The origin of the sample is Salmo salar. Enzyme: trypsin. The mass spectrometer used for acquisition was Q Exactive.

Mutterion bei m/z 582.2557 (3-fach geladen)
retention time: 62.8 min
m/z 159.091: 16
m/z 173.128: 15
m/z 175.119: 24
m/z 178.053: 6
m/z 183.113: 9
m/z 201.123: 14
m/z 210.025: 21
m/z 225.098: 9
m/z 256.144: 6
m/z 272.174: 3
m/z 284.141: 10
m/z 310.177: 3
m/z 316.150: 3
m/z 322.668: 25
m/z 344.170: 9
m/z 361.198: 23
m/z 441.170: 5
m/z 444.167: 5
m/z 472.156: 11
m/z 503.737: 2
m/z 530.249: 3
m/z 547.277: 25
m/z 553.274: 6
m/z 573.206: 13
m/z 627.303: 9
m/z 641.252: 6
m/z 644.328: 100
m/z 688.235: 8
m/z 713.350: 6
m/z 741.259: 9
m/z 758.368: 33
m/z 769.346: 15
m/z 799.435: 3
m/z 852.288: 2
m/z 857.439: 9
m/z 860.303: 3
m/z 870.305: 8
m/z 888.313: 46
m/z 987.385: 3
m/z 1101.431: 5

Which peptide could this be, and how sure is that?
SC(cam)SHTN(deam)AEVNPWWR - high, 98%

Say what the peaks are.
y1 at 175.119, y2 at 361.198, y3 at 547.277, y4 at 644.328, y4^2 at 322.668, y5 at 758.368, y6 at 857.439, b4 at 472.156, b5 at 573.206, b6 at 688.235, b8 at 888.313, b9 at 987.385, b10 at 1101.431, y2-17 at 344.170, y3-17 at 530.249, y4-17 at 627.303, b7-18 at 741.259, b8-18 at 870.305, a4 at 444.167, int(SH) at 225.098, int(PW-28) at 256.144, int(PW) at 284.141, int(SHTN(deam)) at 441.170, imm W at 159.091

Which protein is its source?
Uncharacterized protein isoform X1 (LOC106605344, A0A1S3RWS0), residues 395 to 408.

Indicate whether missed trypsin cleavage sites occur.
None.

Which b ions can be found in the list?
b4, b5, b6, b8, b9 and b10.

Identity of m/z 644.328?
The ion y4 accounts for m/z 644.328: the last 4 residues (PWWR), charge 1+.